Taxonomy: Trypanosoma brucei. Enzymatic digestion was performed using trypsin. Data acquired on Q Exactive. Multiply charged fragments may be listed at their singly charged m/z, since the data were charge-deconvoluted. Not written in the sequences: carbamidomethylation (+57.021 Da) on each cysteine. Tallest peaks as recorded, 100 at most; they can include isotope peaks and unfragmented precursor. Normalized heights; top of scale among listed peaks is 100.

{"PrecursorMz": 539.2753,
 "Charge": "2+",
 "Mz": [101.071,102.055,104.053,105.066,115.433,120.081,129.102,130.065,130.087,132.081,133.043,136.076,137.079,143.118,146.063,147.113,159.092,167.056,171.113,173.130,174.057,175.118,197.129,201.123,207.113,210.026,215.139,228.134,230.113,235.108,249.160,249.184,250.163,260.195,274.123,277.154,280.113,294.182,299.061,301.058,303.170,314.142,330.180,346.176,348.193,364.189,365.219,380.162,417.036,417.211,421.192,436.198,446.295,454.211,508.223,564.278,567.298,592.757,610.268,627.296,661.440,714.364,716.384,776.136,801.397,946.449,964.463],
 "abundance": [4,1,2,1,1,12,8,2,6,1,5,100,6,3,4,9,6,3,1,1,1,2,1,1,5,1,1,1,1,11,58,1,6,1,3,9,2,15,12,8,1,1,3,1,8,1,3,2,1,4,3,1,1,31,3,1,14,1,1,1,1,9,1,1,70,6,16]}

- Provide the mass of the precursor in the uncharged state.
  Taking the proton mass 1.00728 off the m/z and then multiplying by 2 gives 1076.536 Da.

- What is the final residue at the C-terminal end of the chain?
  Lysine, i.e. K.

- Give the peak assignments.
  - y1 +K, 147.113
- y2 +F, 294.182
- y3 +C, 454.211
- y4 +L, 567.298
- y5 +F, 714.364
- y6 +S, 801.397
- y7 +Y, 964.463
- b2 +LY, 277.154
- b3 +S, 364.189
- y1-H2O, 129.102
- y1-NH3, 130.087
- y7-H2O, 946.449
- b3-H2O, 346.176
- a2, 249.160
- int(SF-CO), 207.113
- int(SF), 235.108
- int(LC), 274.123
- int(SFL-H2O), 330.180
- int(SFL), 348.193
- int(FLC), 421.192
- int(SFLC), 508.223
- immonium F, 120.081
- immonium C(cam), 133.043
- immonium Y, 136.076
- immonium Y iso1, 137.079
- a2 iso1, 250.163

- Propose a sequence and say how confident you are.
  {"LYSFLCFK": "99%"}

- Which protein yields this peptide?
  Eukaryotic translation initiation factor 3 subunit L (Tb10.70.2570, Q38BD7), residues 80 to 87.